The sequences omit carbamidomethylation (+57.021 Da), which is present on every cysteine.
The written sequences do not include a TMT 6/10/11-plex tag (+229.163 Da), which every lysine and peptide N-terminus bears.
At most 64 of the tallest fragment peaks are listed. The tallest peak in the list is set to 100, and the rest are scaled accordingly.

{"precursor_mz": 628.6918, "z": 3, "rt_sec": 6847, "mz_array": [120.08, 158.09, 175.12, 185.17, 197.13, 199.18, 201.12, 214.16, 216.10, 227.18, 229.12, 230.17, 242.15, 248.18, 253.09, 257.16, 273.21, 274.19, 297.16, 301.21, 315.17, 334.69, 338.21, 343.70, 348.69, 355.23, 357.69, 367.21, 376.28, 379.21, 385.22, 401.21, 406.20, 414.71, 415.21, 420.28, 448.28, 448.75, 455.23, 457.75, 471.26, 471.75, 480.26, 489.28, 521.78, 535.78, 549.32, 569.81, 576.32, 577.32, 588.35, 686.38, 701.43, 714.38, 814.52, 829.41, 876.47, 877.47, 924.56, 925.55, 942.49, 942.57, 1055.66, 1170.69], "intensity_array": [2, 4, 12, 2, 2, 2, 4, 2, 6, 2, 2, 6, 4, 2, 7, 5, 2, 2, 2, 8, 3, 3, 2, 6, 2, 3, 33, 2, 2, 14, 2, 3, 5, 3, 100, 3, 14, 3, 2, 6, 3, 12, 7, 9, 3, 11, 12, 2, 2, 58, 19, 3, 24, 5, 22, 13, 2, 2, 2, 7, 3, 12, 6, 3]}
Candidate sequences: {"AFEHDLQLLVSQVR": "99%"}
PTMs: only the fixed ones
Intensity explained: 87%
Bond coverage: 12 of 13
From protein: Spectrin beta chain (Sptbn4, Q8VIE5)
Precursor neutral mass: 1883.054 Da
Residues whose order the peaks leave open: S11-Q12
Fragment assignments: 175.12: y_1, 274.19: y_2, 489.28: y_4, 588.35: y_5, 701.43: y_6, 814.52: y_7, 942.57: y_8, 1055.66: y_9, 1170.69: y_10, 301.21: b_1, 448.28: b_2, 577.32: b_3, 714.38: b_4, 357.69: b_4++, 829.41: b_5, 415.21: b_5++, 942.49: b_6, 471.75: b_6++, 535.78: b_7++, 158.09: y_1-NH3, 257.16: y_2-NH3, 385.22: y_3-NH3, 924.56: y_8-H2O, 925.55: y_8-NH3, 348.69: b_4-H2O++, 406.20: b_5-H2O++, 273.21: a_1, 420.28: a_2, 549.32: a_3, 686.38: a_4, 199.18: internal LL-CO, 201.12: internal DL-CO, 214.16: internal LQ-CO, 216.10: internal SQ, 227.18: internal LL, 229.12: internal DL, 242.15: internal LQ, 253.09: internal HD, 297.16: internal VSQ-H2O, 315.17: internal VSQ, 355.23: internal LQL, 120.08: immonium F, 230.17: tag ion

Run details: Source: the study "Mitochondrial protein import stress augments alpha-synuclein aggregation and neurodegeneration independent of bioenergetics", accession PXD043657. Organism of origin: Mus musculus. Conditions of this sample: material: spinal cord, Triton X-100 insoluble fraction; extract: 0.5% Triton X-100 insoluble fraction. The digesting enzyme was trypsin. Spectra from Orbitrap Fusion Lumos.